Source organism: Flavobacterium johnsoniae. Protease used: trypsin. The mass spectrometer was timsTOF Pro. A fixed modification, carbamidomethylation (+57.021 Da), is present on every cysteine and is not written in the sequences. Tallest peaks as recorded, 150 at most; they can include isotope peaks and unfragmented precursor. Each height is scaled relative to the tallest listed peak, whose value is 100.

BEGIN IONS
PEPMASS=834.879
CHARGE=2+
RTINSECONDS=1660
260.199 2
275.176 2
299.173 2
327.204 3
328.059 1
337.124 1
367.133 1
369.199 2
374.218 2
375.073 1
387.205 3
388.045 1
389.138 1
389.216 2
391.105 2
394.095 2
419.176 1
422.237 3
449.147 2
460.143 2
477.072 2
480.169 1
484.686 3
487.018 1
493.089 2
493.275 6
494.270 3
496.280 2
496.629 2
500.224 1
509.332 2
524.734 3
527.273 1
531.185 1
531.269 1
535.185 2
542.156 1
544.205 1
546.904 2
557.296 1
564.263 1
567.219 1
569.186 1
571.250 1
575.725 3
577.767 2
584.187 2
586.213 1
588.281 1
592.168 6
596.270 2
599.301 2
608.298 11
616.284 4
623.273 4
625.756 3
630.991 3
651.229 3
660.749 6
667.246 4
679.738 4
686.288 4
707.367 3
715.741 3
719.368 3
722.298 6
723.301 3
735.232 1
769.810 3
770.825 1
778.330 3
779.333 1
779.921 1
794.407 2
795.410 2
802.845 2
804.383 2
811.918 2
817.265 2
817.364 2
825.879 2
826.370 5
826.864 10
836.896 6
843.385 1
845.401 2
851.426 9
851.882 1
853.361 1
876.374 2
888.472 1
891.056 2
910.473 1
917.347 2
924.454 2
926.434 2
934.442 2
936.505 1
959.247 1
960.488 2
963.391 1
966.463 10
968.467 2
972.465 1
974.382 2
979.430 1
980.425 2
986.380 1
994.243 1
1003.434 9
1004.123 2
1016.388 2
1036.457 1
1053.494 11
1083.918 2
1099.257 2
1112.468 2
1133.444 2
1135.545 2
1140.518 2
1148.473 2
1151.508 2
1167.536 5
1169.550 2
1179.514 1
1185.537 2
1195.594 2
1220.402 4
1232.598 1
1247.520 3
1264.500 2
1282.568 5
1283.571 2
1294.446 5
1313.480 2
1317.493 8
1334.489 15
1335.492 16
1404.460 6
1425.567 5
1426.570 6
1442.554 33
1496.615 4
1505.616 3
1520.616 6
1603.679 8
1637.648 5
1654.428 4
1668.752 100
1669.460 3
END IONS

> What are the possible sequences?
1. LICDNSN(deam)GSVDAFQK 0.99

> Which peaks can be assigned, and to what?
y2: 275.18
y3: 422.24
y4: 493.28
y5: 608.30
y6: 707.37
y7: 794.41
y8: 851.43
y9: 966.46
y10: 1053.49
y11: 1167.54
y12: 1282.57
y14 2+: 778.33
b3: 387.21
b5: 616.28
b12: 1247.52
y10-NH3: 1036.46
y13-NH3: 1425.57
y14-NH3 2+: 769.81
b3-H2O: 369.20
b6-NH3: 686.29
b14-NH3: 1505.62
a5: 588.28
prec-H2O 2+: 825.88
prec-NH3 2+: 826.37
prec: 1668.75
y7 M+1: 795.41
y12 M+1: 1283.57
y13-NH3 M+1: 1426.57

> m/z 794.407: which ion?
Ion: y7. m/z: 794.407. Corresponds to the last 7 residues (SVDAFQK), charge 1+.

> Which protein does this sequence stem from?
Glutamyl-tRNA reductase 1 (hemA1, A5FLE3), residues 76 to 90.